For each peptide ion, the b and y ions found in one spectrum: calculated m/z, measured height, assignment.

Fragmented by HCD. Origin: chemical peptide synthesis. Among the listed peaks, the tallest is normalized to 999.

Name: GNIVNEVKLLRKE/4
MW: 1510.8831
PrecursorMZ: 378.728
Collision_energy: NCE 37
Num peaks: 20
148.060 70 y1
172.072 300 b2
273.174 30 y4²⁺
276.155 120 y2
285.156 10 b3
295.868 20 y7³⁺
329.716 70 y5²⁺
376.896 20 y9³⁺
393.763 230 y6²⁺
432.257 240 y3
443.298 230 y7²⁺
507.819 90 y8²⁺
545.341 619 y4
564.840 310 y9²⁺
614.375 60 y10²⁺
658.425 999 y5
786.520 679 y6
885.588 240 y7
1014.631 60 y8
1128.674 20 y9

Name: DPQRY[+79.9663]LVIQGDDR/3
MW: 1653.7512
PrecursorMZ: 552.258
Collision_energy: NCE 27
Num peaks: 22
175.119 110 y1
213.087 10 b2
249.127 30 b4²⁺
290.146 300 y2
295.630 80 y5²⁺
352.172 170 y6²⁺
370.642 150 b5²⁺
405.173 30 y3
427.184 480 b6²⁺
462.194 689 y4
476.718 549 b7²⁺
497.247 10 b4
533.260 120 b8²⁺
590.253 999 y5
657.814 30 y10²⁺
703.337 779 y6
740.276 140 b5
802.405 210 y7
853.360 390 b6
915.489 10 y8
952.429 689 b7
1065.513 120 b8

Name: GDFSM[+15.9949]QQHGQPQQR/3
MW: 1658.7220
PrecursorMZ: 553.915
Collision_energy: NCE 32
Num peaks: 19
173.056 140 b2
175.119 90 y1
264.648 110 y4²⁺
303.178 50 y2
320.124 60 b3
407.156 30 b4
425.718 190 y7²⁺
431.236 40 y3
489.747 30 y8²⁺
528.289 819 y4
553.776 120 y9²⁺
627.294 450 y10²⁺
656.347 70 y5
670.810 999 y11²⁺
713.369 400 y6
744.344 230 y12²⁺
850.428 210 y7
978.486 60 y8
1106.545 20 y9

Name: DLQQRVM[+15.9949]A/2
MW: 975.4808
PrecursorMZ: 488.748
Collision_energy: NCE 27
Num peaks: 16
229.118 320 b2
237.090 250 y2
321.172 50 b5²⁺
336.159 70 y3
357.177 130 b3
370.706 30 b6²⁺
374.692 140 y6²⁺
431.234 20 y7²⁺
444.224 30 b7²⁺
485.235 10 b4
492.260 260 y4
620.318 829 y5
641.337 190 b5
740.405 250 b6
748.377 999 y6
887.440 10 b7

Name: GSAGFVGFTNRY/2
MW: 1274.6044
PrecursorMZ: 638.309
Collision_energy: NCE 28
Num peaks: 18
145.061 20 b2
216.098 20 b3
273.119 90 b4
338.182 20 y2
420.188 130 b5
428.719 30 y7²⁺
452.225 50 y3
502.253 30 y8²⁺
519.256 70 b6
553.273 140 y4
566.283 10 y10²⁺
576.278 30 b7
700.341 140 y5
757.363 999 y6
856.431 509 y7
1003.500 100 y8
1060.521 130 y9
1131.558 20 y10

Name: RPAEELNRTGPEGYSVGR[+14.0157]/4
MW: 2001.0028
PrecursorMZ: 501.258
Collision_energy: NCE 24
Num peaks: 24
216.632 60 y4²⁺
246.156 180 y2
298.164 40 y5²⁺
345.224 150 y3
348.687 20 b6²⁺
432.257 509 y4
450.897 20 b12³⁺
454.241 30 b4
469.904 30 b13³⁺
483.759 40 b8²⁺
534.283 30 b9²⁺
553.269 60 b15³⁺
562.794 240 b10²⁺
583.283 100 b5
595.320 60 y5
652.341 110 y6
653.829 80 y12²⁺
675.842 300 b12²⁺
696.367 20 b6
704.352 999 b13²⁺
710.371 20 y13²⁺
781.384 20 y7
785.884 270 b14²⁺
829.400 70 b15²⁺

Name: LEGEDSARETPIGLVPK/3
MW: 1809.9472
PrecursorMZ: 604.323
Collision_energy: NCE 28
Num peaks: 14
243.134 240 b2
244.166 260 y2
300.155 20 b3
343.234 20 y3
362.242 30 y7²⁺
513.340 20 y5
544.746 10 b10²⁺
634.372 40 y12²⁺
678.326 30 b13²⁺
691.886 60 y13²⁺
723.476 40 y7
756.407 30 y14²⁺
784.918 999 y15²⁺
849.439 320 y16²⁺

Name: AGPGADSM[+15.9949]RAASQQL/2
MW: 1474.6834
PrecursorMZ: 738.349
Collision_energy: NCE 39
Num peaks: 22
129.066 390 b2
132.102 390 y1
226.119 999 b3
260.160 687 y2
283.140 812 b4
354.177 562 b5
430.190 62 b9²⁺
465.709 140 b10²⁺
544.743 500 b12²⁺
608.772 172 b13²⁺
674.320 78 y13²⁺
773.426 281 y7
859.373 140 b9
920.462 78 y8
930.410 172 b10
1001.447 219 b11
1007.494 343 y9
1088.479 297 b12
1122.521 312 y10
1193.558 94 y11
1216.537 234 b13
1250.579 187 y12

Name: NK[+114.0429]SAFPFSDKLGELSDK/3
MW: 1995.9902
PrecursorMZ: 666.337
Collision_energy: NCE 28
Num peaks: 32
147.113 40 y1
262.140 20 y2
349.172 10 y3
357.188 280 b2
380.193 10 b6²⁺
444.220 50 b3
445.253 40 y8²⁺
462.256 30 y4
502.767 20 y9²⁺
515.257 20 b4
546.283 30 y10²⁺
618.804 20 b10²⁺
619.817 10 y11²⁺
648.320 100 y6
662.326 90 b5
668.343 380 y12²⁺
675.346 20 b11²⁺
741.877 180 y13²⁺
761.404 90 y7
768.378 20 b13²⁺
777.396 180 y14²⁺
820.912 999 y15²⁺
889.499 20 y8
906.447 30 b7
925.950 20 b16²⁺
941.981 50 y16²⁺
993.479 10 b8
1004.526 20 y9
1091.558 40 y10
1108.506 20 b9
1238.626 20 y11
1335.679 50 y12